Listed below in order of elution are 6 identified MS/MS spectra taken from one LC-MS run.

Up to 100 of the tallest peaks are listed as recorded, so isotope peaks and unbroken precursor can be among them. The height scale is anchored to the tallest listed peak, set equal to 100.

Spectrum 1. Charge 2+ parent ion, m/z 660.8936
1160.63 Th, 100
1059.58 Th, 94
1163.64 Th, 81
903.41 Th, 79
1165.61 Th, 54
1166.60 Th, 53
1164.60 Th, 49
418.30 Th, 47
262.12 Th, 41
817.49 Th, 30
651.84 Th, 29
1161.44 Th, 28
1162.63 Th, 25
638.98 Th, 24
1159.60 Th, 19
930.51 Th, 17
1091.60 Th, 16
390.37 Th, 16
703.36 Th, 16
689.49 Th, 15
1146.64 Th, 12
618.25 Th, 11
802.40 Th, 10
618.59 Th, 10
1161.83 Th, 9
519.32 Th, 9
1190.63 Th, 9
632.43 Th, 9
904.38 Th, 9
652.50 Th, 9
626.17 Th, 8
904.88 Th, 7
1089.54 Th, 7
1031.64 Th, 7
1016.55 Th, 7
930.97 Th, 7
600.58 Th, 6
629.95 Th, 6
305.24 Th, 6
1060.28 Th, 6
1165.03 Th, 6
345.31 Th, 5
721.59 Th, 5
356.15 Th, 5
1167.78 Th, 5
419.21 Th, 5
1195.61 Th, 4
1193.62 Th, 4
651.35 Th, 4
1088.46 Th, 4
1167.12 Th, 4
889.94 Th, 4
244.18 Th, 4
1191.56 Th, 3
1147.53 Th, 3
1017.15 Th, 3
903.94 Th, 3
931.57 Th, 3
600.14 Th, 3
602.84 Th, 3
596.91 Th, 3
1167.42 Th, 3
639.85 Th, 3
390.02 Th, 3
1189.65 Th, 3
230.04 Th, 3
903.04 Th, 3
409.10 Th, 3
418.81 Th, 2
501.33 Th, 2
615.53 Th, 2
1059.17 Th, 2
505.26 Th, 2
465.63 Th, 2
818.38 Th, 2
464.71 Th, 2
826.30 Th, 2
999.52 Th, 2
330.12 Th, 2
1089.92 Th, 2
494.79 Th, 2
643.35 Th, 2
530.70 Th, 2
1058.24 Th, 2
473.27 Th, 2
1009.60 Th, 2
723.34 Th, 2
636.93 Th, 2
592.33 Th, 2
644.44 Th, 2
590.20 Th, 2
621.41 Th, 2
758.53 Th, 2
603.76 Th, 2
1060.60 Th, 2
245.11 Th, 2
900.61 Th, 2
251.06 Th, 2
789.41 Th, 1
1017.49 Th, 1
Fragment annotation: 262.12 y2, 632.43 y5, 703.36 y6, 802.40 y7, 903.41 y8, 418.30 b1, 519.32 b2, 618.25 b3, 689.49 b4, 817.49 b5, 930.51 b6, 1059.58 b7, 1146.64 b8, 501.33 b2-H2O, 390.37 a1, 1031.64 a7, 651.84 precursor-H2O++, 818.38 b5 isotope, 1147.53 b8 isotope
Leading candidate: [TMTpro]-ITVAQLESR (0.99)
Modified residues: a TMTpro tag on the N-terminus
Chemical formula: C51[13C]7H102N14[15N]2O18
Calculated mass: 1319.7734 Da
Intensity explained: 39%
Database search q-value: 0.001
Observed mass: 1319.773 Da

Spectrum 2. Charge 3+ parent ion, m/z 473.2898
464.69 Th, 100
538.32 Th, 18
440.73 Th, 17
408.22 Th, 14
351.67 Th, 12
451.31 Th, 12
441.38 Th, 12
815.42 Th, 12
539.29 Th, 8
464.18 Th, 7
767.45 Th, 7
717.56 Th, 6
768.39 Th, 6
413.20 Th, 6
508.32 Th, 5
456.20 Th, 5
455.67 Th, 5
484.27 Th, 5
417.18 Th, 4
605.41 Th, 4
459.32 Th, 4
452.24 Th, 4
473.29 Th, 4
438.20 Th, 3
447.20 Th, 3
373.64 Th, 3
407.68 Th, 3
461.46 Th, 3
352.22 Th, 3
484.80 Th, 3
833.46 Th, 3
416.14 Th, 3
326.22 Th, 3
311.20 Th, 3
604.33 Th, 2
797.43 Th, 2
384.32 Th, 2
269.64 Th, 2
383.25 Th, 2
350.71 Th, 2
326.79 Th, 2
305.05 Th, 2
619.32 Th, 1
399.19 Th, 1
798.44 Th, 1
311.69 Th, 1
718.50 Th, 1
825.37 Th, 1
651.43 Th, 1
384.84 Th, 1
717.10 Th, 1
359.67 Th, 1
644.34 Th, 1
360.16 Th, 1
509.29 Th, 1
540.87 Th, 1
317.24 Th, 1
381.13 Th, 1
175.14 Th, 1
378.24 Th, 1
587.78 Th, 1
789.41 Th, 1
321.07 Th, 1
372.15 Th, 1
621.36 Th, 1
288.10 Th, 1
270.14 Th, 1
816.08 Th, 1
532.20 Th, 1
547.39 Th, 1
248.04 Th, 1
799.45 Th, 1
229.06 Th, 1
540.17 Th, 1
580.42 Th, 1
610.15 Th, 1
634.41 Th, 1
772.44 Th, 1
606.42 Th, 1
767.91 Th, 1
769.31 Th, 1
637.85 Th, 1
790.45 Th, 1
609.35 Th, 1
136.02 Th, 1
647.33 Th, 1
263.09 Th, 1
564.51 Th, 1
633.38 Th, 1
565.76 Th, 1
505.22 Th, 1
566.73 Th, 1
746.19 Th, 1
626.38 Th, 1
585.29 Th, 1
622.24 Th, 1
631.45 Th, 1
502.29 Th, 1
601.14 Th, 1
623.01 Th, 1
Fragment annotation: 451.31 y1, 538.32 y2, 326.22 y3++, 408.22 y4++, 604.33 b3, 767.45 b4, 384.32 b4++, 440.73 b5++, 452.24 y1 isotope, 539.29 y2 isotope
Leading candidate: [TMTpro]-ELGYISK[TMTpro] (0.90)
Modified residues: a TMTpro tag on the N-terminus and a TMTpro tag on K7
Chemical formula: C53[13C]14H110N10[15N]4O18
Calculated mass: 1416.8474 Da
Intensity explained: 23%
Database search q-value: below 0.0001
Observed mass: 1416.848 Da

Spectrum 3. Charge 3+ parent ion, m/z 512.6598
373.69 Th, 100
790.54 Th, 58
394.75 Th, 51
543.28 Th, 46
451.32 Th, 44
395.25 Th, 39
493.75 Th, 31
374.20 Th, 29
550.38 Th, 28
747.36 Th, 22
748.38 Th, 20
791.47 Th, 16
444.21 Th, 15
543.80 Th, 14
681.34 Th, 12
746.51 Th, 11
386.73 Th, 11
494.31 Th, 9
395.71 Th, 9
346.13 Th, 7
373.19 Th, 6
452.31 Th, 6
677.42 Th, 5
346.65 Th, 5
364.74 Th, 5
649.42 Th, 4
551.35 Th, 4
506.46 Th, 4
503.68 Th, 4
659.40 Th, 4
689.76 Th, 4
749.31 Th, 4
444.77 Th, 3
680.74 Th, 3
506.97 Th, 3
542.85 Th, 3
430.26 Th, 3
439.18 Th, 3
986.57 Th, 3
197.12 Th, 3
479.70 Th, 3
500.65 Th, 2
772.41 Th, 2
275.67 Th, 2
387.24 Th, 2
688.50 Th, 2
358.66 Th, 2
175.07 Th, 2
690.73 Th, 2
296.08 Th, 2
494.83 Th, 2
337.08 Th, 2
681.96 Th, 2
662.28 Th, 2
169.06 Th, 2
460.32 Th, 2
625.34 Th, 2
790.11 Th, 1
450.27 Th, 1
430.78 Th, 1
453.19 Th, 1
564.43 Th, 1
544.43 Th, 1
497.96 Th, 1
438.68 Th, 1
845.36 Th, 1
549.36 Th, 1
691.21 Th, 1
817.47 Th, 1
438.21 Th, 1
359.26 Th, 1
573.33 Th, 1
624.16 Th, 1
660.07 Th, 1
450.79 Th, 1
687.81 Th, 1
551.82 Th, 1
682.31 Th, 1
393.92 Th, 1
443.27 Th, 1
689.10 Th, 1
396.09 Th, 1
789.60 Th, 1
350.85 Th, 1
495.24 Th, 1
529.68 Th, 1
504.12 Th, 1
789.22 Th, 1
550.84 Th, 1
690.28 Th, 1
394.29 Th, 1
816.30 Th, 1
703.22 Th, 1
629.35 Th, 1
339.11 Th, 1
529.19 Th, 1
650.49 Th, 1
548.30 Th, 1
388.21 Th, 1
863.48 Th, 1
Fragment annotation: 451.32 y1, 550.38 y2, 275.67 y2++, 649.42 y3, 746.51 y4, 373.69 y4++, 430.26 y5++, 677.42 b4, 790.54 b5, 444.21 b6++, 986.57 b7, 493.75 b7++, 543.28 b8++, 659.40 b4-H2O, 772.41 b5-H2O, 386.73 b5-H2O++, 452.31 y1 isotope, 650.49 y3 isotope, 791.47 b5 isotope
Leading candidate: [TMTpro]-EVGSLPVVK[TMTpro] (0.99)
Modified residues: a TMTpro tag on the N-terminus and a TMTpro tag on K9
Chemical formula: C58[13C]14H124N12[15N]4O19
Calculated mass: 1534.9580 Da
Intensity explained: 54%
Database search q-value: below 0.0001
Observed mass: 1534.958 Da

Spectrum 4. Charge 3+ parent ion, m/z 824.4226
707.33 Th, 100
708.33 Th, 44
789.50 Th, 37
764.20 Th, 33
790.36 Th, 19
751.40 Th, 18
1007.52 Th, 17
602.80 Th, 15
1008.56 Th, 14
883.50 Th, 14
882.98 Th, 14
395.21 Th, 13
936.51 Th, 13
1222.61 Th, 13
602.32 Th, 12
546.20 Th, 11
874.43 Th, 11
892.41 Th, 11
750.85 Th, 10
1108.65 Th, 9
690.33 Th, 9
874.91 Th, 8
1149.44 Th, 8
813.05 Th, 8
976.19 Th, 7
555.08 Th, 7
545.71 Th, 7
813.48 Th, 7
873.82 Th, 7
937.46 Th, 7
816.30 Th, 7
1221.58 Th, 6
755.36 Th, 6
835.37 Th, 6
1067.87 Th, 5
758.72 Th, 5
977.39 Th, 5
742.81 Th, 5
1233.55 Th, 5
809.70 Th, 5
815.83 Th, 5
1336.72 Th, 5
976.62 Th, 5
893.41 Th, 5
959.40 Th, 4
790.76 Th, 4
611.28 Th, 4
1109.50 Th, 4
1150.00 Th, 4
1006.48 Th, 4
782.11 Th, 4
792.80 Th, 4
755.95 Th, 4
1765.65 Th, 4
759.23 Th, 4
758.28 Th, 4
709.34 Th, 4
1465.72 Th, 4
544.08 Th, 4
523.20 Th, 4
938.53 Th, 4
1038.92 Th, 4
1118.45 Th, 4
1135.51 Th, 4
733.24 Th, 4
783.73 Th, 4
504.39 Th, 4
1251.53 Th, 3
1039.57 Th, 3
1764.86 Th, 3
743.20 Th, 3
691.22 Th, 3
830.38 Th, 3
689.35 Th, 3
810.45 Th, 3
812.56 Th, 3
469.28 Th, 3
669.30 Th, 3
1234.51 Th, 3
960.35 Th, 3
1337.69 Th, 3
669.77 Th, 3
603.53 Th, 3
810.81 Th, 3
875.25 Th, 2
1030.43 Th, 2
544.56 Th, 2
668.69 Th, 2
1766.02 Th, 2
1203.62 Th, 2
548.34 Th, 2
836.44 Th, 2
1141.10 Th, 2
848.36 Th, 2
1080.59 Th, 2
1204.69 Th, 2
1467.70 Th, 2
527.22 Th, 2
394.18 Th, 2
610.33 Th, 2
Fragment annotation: 395.21 y3, 523.20 y4, 610.33 y5, 707.33 y6, 835.37 y7, 892.41 y8, 1006.48 y9, 1135.51 y10, 789.50 b5, 936.51 b6, 1007.52 b7, 1108.65 b8, 1336.72 b10, 1465.72 b11, 1764.86 b14, 882.98 b14++, 689.35 y6-H2O, 690.33 b4 or y6-NH3, 708.33 y6 isotope, 836.44 y7 isotope, 893.41 y8 isotope, 937.46 b6 isotope, 1109.50 b8 isotope, 1337.69 b10 isotope
Leading candidate: [TMTpro]-ASNLVFATLDENGQPSQGYR (0.99)
Modified residues: a TMTpro tag on the N-terminus
Chemical formula: C101[13C]7H168N28[15N]2O36
Calculated mass: 2470.2413 Da
Intensity explained: 43%
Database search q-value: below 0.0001
Observed mass: 2470.246 Da

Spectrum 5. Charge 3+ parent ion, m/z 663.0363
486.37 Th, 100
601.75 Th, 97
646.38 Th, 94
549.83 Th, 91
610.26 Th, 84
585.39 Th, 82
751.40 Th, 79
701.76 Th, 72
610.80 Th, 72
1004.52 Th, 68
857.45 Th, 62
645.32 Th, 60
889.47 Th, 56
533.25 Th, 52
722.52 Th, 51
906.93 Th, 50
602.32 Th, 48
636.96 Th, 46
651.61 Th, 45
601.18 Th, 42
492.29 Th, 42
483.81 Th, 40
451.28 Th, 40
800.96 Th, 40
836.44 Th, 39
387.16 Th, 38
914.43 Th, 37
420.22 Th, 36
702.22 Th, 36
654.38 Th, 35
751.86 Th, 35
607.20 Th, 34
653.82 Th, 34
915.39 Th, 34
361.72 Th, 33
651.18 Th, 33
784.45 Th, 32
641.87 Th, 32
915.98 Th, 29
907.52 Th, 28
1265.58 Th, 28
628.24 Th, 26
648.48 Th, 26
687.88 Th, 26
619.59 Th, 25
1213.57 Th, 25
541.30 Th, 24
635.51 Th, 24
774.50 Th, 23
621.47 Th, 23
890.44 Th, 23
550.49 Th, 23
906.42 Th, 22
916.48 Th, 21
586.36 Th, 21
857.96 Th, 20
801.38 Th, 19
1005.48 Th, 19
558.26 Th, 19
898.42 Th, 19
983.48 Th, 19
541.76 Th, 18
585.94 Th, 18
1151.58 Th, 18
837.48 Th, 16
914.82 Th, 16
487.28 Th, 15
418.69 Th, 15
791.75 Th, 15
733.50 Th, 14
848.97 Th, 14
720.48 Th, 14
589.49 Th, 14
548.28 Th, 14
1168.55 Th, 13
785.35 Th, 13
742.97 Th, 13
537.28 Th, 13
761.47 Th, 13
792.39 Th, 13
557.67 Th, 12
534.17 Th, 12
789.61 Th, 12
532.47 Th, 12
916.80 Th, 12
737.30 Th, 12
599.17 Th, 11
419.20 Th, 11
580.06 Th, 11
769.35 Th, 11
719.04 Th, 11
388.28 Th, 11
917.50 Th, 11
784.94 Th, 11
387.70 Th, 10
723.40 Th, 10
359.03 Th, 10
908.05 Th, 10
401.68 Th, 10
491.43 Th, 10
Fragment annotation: 387.16 y3, 486.37 y4, 585.39 y5, 722.52 y6, 836.44 y7, 418.69 y7++, 983.48 y8, 492.29 y8++, 549.83 y9++, 1213.57 y10, 607.20 y10++, 784.45 y13++, 420.22 b1, 533.25 b2, 646.38 b3, 774.50 b4, 889.47 b5, 1004.52 b6, 1151.58 b7, 1265.58 b8, 701.76 b9++, 751.40 b10++, 800.96 b11++, 857.45 b12++, 906.93 b13++, 487.28 y4 isotope, 534.17 b2 isotope, 723.40 y6 isotope, 837.48 y7 isotope, 890.44 b5 isotope, 1005.48 b6 isotope
Leading candidate: [TMTpro]-DLLQDDFNHVVLVR (0.99)
Modified residues: a TMTpro tag on the N-terminus
Chemical formula: C83[13C]7H144N22[15N]2O26
Calculated mass: 1986.0859 Da
Intensity explained: 44%
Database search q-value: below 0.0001
Observed mass: 1986.087 Da

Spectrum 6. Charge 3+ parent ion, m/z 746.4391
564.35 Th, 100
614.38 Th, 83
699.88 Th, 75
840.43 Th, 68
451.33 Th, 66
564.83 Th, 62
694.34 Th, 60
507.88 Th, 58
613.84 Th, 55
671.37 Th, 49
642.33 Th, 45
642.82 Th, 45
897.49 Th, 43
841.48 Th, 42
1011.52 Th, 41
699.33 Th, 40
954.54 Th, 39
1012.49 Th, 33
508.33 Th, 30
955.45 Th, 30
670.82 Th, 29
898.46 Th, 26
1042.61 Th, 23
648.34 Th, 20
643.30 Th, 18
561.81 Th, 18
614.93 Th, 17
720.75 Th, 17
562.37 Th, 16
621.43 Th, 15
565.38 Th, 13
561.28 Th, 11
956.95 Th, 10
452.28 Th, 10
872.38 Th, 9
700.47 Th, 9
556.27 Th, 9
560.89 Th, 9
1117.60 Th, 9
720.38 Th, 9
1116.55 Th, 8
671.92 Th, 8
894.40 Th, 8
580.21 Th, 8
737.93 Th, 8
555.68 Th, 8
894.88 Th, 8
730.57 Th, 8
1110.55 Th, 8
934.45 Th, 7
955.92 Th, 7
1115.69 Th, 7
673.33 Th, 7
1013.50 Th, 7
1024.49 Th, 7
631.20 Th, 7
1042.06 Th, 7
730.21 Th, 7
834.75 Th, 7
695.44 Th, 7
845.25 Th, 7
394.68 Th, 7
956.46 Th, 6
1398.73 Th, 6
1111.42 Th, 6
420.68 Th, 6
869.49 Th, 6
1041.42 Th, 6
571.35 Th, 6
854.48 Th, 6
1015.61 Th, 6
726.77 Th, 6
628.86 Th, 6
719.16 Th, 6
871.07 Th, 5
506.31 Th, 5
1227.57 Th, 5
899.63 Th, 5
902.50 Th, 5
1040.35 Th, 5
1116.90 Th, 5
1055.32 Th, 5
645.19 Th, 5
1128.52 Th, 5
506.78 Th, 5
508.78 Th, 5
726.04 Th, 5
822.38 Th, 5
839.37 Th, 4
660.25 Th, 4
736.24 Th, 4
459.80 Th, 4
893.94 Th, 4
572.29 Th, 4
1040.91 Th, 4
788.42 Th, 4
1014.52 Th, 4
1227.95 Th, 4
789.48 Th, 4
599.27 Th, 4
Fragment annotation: 451.33 y1, 840.43 y4, 897.49 y5, 954.54 y6, 1011.52 y7, 1110.55 y8, 556.27 y8++, 788.42 b5, 564.35 b8++, 614.38 b9++, 642.33 b10++, 670.82 b11++, 699.88 b12++, 562.37 y2-H2O, 452.28 y1 isotope, 841.48 y4 isotope, 898.46 y5 isotope, 955.45 y6 isotope, 1012.49 y7 isotope, 1111.42 y8 isotope
Leading candidate: [TMTpro]-SPEAVLLIVGGGPYEK[TMTpro] (0.99)
Modified residues: a TMTpro tag on the N-terminus and a TMTpro tag on K16
Chemical formula: C91[13C]14H171N19[15N]4O29
Calculated mass: 2236.2964 Da
Intensity explained: 45%
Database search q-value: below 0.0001
Observed mass: 2236.295 Da

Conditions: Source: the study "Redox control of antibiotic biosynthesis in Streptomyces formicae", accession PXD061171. The sample was obtained from Streptomyces formicae. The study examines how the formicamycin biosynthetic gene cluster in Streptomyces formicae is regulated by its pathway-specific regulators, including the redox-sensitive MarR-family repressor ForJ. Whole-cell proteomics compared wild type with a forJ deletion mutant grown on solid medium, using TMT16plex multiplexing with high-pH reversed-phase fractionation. Sample conditions: material: whole-cell biomass; medium: SFM agar; time: 5 days growth. Cleavage enzyme: trypsin. Which instrument and fragmentation? Orbitrap Eclipse and CID. Fragments were measured at unit resolution, so match them within 0.5 m/z.